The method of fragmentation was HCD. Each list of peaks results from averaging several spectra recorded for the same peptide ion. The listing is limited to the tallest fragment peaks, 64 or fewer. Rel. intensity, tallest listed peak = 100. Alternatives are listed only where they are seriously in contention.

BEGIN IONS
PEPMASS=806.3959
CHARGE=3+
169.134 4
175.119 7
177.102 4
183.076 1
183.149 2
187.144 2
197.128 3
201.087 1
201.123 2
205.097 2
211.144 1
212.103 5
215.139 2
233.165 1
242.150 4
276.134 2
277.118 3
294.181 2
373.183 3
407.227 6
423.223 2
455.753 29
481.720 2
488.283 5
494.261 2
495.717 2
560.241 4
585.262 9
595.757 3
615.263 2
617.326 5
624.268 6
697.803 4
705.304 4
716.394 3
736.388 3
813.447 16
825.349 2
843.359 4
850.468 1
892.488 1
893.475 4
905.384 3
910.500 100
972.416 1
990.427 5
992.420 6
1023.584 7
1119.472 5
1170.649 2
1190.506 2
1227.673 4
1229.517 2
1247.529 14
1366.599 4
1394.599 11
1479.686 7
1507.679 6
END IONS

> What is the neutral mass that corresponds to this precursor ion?
Multiplying (m/z − 1.00728) by 3 gives a neutral mass of 2416.166 Da.

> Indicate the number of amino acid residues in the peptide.
23 residues in total.

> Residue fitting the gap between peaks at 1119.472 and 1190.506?
The observed gap, 71.034, agrees with the residue mass of alanine (A), 71.037.

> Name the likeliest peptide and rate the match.
- ESRPN(deam)GSGGFEAGFIPPVEAIER [almost certain, 99%]

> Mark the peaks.
int PV-CO 169.134, y1 175.119, int GF-CO 177.102, int EA-H2O 183.076, int IP-CO 183.149, int PV 197.128, int EA 201.087, int GF 205.097, int IP 211.144, int AGF 276.134, int FE 277.118, int PPV 294.181, b3 373.183, y7++ 407.227, int PPVE 423.223, y8++ 455.753, y4 488.283, int PPVEA 494.261, b10++ 495.717, b11++ 560.241, b5 585.262, b12++ 595.757, b13-H2O++ 615.263, y5 617.326, b13++ 624.268, b14++ 697.803, y6 716.394, y7 813.447, b9-H2O 825.349, b9 843.359, y8-H2O 892.488, y8-NH3 893.475, y8 910.500, b10-H2O 972.416, b10 990.427, y9 1023.584, b11 1119.472, y10 1170.649, b12 1190.506, y11 1227.673, b13-H2O 1229.517, b13 1247.529, a14 1366.599, b14 1394.599, a15 1479.686, b15 1507.679

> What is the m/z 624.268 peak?
That peak, m/z 624.268, is b13++: the first 13 residues (ESRPNGSGGFEAG), charge 2+.

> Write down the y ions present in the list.
y1, y4, y5, y6, y7, y8, y9, y10 and y11.

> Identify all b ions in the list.
b3, b5, b9, b10, b11, b12, b13, b14 and b15.

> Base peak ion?
Identity of m/z 910.500: y8 - the last 8 residues (PPVEAIER), charge 1+.